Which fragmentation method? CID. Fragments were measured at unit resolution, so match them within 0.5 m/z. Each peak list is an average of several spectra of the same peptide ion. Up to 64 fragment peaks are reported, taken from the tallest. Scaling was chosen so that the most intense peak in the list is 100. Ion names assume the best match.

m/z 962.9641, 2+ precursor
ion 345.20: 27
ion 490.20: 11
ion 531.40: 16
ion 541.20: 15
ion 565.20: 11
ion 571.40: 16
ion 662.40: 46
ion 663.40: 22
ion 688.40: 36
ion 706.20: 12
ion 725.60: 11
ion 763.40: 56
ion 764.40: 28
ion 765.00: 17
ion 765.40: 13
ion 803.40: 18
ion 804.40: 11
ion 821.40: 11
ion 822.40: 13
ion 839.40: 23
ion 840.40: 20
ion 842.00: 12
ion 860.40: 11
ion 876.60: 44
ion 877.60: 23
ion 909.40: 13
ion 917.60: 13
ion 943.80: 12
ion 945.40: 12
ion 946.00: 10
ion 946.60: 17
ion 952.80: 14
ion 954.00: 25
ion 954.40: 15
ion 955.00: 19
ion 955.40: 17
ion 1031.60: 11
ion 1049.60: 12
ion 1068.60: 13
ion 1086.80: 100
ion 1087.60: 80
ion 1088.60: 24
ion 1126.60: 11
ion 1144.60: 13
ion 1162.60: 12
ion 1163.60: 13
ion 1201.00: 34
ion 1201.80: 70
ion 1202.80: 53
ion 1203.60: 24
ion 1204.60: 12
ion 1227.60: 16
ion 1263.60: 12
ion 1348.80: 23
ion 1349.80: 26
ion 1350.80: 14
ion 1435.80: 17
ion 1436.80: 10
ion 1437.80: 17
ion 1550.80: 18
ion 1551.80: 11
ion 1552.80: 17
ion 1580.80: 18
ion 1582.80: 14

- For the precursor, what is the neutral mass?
  Subtract 1.00728 from the m/z and multiply the result by 2: 1923.914 Da.

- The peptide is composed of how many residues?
  Peptide length = 18 residues.

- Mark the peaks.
  345.20 -> y3, 531.40 -> y5, 662.40 -> y6, 763.40 -> y7, 876.60 -> y8, 1086.80 -> y10, 1201.80 -> y11, 1348.80 -> y12, 1435.80 -> y13, 1550.80 -> y14, 490.20 -> b5, 839.40 -> b8, 1049.60 -> b10, 1162.60 -> b11, 1263.60 -> b12, 1580.80 -> b15, 821.40 -> b8-H2O, 1031.60 -> b10-H2O, 1144.60 -> b11-H2O, 1552.80 -> a15, 954.00 -> prec-H2O++, 663.40 -> y6 iso1, 764.40 -> y7 iso1, 877.60 -> y8 iso1, 1202.80 -> y11 iso1, 1436.80 -> y13 iso1, 1551.80 -> y14 iso1

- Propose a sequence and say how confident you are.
  TSSVDSFDPILTMGEPTK - 99%